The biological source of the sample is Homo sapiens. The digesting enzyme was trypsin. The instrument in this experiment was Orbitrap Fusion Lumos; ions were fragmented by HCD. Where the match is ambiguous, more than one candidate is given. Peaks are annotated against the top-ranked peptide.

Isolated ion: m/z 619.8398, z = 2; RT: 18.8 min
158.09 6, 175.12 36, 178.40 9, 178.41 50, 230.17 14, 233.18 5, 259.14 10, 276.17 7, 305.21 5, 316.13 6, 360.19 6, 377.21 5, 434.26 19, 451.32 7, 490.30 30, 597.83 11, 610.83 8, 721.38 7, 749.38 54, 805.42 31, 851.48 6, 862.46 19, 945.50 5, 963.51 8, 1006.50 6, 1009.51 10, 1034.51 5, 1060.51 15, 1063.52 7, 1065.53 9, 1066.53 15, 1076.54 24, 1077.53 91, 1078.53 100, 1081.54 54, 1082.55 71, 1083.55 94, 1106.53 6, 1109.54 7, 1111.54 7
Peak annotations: 175.12 = y1 | 276.17 = y2 | 377.21 = y3 | 490.30 = y4 | 805.42 = y6 | 434.26 = b1 | 749.38 = b3 | 862.46 = b4 | 963.51 = b5 | 158.09 = y1-NH3 | 259.14 = y2-NH3 | 360.19 = y3-NH3 | 945.50 = b5-H2O | 721.38 = a3 | 610.83 = p-H2O++ | 305.21 = intact tag
Best match: [+304.2071]-EWEITTR
Confidence: 99%
Other candidates: none
Mods: a TMTpro tag on the N-terminus
Formula: C49[13C]7H88N12[15N]2O17
Calculated mass: 1237.6627 Da
Bond coverage: 5 of 6
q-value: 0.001
Neutral mass: 1237.665 Da
Order taken from the database: W2-E3